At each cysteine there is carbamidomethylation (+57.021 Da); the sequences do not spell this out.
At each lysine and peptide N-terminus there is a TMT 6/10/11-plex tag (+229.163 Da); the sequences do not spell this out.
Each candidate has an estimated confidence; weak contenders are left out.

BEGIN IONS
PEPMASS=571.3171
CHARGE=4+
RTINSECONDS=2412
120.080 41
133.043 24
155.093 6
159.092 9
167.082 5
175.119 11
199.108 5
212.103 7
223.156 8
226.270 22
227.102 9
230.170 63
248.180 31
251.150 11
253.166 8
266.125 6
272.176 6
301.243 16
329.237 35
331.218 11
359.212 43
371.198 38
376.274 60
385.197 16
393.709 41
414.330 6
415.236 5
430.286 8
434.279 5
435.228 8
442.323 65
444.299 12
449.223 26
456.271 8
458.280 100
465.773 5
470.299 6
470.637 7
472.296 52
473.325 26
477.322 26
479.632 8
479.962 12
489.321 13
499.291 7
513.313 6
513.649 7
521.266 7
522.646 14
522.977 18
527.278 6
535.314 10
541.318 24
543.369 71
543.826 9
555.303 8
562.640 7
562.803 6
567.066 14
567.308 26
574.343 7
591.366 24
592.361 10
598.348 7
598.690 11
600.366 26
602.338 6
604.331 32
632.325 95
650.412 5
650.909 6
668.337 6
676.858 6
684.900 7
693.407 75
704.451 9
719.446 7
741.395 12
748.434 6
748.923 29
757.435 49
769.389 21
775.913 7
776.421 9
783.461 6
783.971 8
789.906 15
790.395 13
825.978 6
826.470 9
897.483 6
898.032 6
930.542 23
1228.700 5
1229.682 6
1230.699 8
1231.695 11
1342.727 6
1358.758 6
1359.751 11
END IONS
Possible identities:
  ELCHQWLRPEINTK: 0.99
Mods: only the fixed ones | Elemental formula: C96[13C]8H166N26[15N]2O27S | Mass error: -0.6 ppm | Bonds covered: 12 of 13 | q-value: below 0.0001 | Protein match: Zinc finger protein with KRAB and SCAN domains 1 (ZKSCAN1, P17029) | Position in protein: 79-92 | Species: Homo sapiens
Fragment ions: 133.043 C(cam) immonium, 159.092 W immonium, 199.108 int(PE-CO), 227.102 int(PE), 230.170 tag ion, 266.125 int(HQ), 331.218 a1, 359.212 b1, 376.274 y1, 385.197 b4++, 444.299 a2, 449.223 b5++, 456.271 int(WLR), 465.773 y6++, 472.296 b2, 477.322 y2, 535.314 y7-NH3++, 543.826 y7++, 567.066 precursor-NH3++++, 574.343 y3-NH3, 591.366 y3, 600.366 y8++, 632.325 b3, 668.337 b8-NH3++, 676.858 b8++, 684.900 y9-NH3++, 693.407 y9++, 704.451 y4, 741.395 a4, 748.434 y10-H2O++, 748.923 y10-NH3++, 757.435 y10++, 769.389 b4, 789.906 b10++, 930.542 y6

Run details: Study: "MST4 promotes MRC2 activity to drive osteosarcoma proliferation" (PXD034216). Sampled organism(s): Homo sapiens. Sample conditions: strain: SaOS-2; material: osteosarcoma cells; tmt mix: MST4 overexpression and empty vector control, three replicates each. The peptides come from proteins digested with trypsin. Spectra were recorded on Orbitrap Fusion using HCD fragmentation.